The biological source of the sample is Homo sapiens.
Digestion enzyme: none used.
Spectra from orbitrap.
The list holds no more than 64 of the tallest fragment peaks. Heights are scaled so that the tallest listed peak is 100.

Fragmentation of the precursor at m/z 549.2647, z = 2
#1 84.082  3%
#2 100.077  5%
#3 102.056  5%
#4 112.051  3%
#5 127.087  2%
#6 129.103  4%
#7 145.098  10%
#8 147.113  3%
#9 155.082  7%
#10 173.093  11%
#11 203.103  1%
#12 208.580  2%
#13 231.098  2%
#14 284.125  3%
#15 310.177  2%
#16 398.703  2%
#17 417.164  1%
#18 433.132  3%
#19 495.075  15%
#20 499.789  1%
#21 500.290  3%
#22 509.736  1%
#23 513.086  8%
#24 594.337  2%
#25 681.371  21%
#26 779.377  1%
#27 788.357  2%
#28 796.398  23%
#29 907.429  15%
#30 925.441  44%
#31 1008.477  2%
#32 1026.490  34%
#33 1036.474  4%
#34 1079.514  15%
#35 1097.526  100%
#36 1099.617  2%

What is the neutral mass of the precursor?
1096.515 Da; that is (m/z − 1.00728) times 2.

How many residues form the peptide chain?
A total of 9 residues.

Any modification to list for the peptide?
No, there is none to report.

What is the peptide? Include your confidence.
ATEDSQRYK
Estimated confidence: 99%
Close rivals: none close

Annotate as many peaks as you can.
84.082 = K-NH3 immonium; 102.056 = E immonium; 129.103 = y1-H2O; 145.098 = a2; 147.113 = y1; 155.082 = b2-H2O; 173.093 = b2; 203.103 = internal TE-CO; 231.098 = internal TE; 284.125 = b3-H2O; 310.177 = y2; 398.703 = y6++; 417.164 = b4; 594.337 = y4; 681.371 = y5; 779.377 = y6-NH3; 788.357 = b7; 796.398 = y6; 907.429 = y7-H2O; 925.441 = y7; 1008.477 = y8-H2O; 1026.490 = y8; 1097.526 = parent

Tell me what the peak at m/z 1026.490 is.
The ion at m/z 1026.490 is y8, corresponding to the last 8 residues (TEDSQRYK), charge 1+.

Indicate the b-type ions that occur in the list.
b2, b4 and b7.

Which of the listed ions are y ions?
y1, y2, y4, y5, y6, y7 and y8.

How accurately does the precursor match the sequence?
From the calculated m/z, 549.2647, an error of 0.0 ppm follows.